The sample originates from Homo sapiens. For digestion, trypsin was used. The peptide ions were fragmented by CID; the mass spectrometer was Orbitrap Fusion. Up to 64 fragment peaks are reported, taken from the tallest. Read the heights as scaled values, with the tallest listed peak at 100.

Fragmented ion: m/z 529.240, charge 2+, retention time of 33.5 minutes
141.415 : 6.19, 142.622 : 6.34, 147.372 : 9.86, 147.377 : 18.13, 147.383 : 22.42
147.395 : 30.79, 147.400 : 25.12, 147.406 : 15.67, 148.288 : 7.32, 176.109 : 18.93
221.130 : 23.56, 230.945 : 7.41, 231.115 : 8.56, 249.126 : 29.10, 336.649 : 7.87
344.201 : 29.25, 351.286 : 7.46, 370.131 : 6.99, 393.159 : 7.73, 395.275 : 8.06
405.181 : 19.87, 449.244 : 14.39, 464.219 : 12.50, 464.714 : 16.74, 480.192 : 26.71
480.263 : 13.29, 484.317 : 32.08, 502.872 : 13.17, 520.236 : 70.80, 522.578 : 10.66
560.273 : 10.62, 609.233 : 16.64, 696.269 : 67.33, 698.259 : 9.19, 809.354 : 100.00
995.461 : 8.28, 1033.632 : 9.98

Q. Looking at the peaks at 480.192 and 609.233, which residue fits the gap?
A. The two peaks differ by 129.041; this matches glutamate (E), residue mass 129.043.

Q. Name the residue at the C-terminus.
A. Arginine, R.

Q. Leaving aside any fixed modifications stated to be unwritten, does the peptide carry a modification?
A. No, there is none to report.

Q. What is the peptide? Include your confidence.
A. FTISESCDR
ID confidence: 99%

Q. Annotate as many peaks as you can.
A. y7 at 809.354 | parent-H2O 2+ at 520.236 | y6 at 696.269 | b3-H2O at 344.201 | b2 at 249.126 | y4 at 480.192 | a2 at 221.130 | y7 2+ at 405.181 | y5 at 609.233 | b4 at 449.244 | b5-H2O at 560.273 | b2-H2O at 231.115 | y3 at 393.159